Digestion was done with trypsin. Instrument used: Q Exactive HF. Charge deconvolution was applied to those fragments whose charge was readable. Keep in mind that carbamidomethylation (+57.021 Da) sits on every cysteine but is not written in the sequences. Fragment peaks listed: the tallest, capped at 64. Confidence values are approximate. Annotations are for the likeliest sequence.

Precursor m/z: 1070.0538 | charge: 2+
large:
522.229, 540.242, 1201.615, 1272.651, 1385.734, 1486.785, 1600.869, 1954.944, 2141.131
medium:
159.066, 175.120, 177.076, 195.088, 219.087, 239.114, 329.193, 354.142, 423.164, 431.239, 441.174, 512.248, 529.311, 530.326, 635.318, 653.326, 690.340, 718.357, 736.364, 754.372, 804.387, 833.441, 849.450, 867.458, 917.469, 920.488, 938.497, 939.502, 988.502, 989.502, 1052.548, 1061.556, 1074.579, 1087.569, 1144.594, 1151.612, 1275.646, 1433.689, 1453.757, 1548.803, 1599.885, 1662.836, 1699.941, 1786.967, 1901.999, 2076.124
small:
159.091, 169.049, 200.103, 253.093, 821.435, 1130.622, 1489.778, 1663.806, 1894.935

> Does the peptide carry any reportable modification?
Nope.

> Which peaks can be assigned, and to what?
y1 175.120
b2 239.114
internal-HD 253.093
b3 354.142
b4-H2O 423.164
y4 431.239
b4 441.174
a5 512.248
b5-H2O 522.229
b5 540.242
b6-H2O 635.318
b6 653.326
y6 690.340
b7-H2O 736.364
b7 754.372
y7 804.387
b8-H2O 849.450
b8 867.458
y8 917.469
b9-H2O 920.488
b9 938.497
b9 iso1 939.502
y9 988.502
b11 1052.548
y10 1087.569
y11 1144.594
b12 1151.612
y12 1201.615
y13 1272.651
y14 1385.734
y15 1486.785
y16 1599.885

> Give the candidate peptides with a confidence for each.
THDSVLTLAGGVALNCVANAR, 0.99

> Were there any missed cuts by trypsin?
No missed cleavages.

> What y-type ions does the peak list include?
y1, y4, y6, y7, y8, y9, y10, y11, y12, y13, y14, y15 and y16.

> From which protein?
Decarbamoylnovobiocin carbamoyltransferase (novN, A0ABY3YVV6), residues 277 to 297.

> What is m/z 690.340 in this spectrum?
m/z 690.340 = y6; the last 6 residues (CVANAR), charge 1+.